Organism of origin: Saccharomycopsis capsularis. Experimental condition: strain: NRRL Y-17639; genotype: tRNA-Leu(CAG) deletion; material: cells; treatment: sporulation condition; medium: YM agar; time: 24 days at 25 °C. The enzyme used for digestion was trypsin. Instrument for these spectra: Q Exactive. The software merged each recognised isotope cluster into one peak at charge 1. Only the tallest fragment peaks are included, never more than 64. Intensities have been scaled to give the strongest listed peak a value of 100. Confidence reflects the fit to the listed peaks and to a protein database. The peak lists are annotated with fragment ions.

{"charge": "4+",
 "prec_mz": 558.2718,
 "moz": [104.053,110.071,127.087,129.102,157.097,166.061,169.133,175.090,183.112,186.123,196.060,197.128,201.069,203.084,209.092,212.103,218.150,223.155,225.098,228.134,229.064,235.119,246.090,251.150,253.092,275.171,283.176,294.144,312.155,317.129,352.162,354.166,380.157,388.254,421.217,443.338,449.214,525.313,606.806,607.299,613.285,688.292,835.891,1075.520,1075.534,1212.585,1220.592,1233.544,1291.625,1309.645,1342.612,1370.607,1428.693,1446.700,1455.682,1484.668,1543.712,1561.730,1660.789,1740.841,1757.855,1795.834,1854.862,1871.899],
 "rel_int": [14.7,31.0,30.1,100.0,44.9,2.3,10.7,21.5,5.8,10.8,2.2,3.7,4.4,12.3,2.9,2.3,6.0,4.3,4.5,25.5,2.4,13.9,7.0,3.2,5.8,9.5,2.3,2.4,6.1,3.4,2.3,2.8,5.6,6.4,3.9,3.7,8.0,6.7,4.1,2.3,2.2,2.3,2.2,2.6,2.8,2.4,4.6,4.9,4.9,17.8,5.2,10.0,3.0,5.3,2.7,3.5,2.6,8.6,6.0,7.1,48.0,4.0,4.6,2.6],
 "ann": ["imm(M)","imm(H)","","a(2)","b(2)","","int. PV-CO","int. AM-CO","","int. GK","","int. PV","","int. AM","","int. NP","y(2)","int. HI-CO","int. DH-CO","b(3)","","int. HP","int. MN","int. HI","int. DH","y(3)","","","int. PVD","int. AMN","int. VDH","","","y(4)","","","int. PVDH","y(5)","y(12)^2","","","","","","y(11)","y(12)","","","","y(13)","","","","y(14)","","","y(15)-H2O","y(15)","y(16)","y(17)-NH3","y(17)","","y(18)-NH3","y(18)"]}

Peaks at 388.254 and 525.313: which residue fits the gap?
With a residue mass of 137.059, histidine (H) matches the gap of 137.059.

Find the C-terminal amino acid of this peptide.
It is alanine (A).

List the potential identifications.
GVAMNPVDHPHGGGNHQHIGKA (99%)

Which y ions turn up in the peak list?
y2, y3, y4, y5, y11, y12, y13, y14, y15, y16, y17 and y18.